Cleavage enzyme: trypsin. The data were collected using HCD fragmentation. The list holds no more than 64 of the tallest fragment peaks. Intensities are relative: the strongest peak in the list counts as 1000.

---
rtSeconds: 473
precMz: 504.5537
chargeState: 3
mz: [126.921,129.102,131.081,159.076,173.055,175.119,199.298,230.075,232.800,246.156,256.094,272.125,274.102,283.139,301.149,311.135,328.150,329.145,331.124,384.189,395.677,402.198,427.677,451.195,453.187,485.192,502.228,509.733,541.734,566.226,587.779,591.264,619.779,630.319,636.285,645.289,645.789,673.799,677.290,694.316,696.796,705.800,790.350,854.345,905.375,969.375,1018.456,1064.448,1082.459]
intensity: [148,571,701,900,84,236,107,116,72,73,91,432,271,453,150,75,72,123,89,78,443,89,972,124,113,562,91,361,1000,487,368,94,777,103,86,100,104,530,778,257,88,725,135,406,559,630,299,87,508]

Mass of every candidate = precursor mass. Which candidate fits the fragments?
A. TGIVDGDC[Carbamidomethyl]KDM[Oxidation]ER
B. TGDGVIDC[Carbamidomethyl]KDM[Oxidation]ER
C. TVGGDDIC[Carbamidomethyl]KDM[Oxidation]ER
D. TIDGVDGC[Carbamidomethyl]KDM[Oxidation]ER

Selected: B, TGDGVIDC[Carbamidomethyl]KDM[Oxidation]ER.

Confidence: very strong
Fragment matches:
131.081 a(2)
159.076 b(2)
173.055 internal GD
175.119 y(1)
230.075 internal GDG
256.094 b(3)-H2O
272.125 internal DGV
274.102 b(3)
329.145 internal GDGV
331.124 b(4)
395.677 y(6)-CH4SO(2+)
427.677 y(6)(2+)
451.195 y(3)
485.192 y(7)(2+)
502.228 y(4)-CH4SO
509.733 y(8)-CH4SO(2+)
541.734 y(8)(2+)
566.226 y(4)
587.779 y(10)-CH4SO(2+)
591.264 y(9)(2+)
619.779 y(10)(2+)
630.319 y(5)-CH4SO
645.289 y(11)-CH4SO(2+)
645.789 y(11)-CH4SO(2+)+i
673.799 y(12)-CH4SO(2+)
677.290 y(11)(2+)
694.316 y(5)
696.796 y(12)-H2O(2+)
705.800 y(12)(2+)
790.350 y(6)-CH4SO
854.345 y(6)
905.375 y(7)-CH4SO
969.375 y(7)
1018.456 y(8)-CH4SO
1064.448 y(8)-H2O
1082.459 y(8)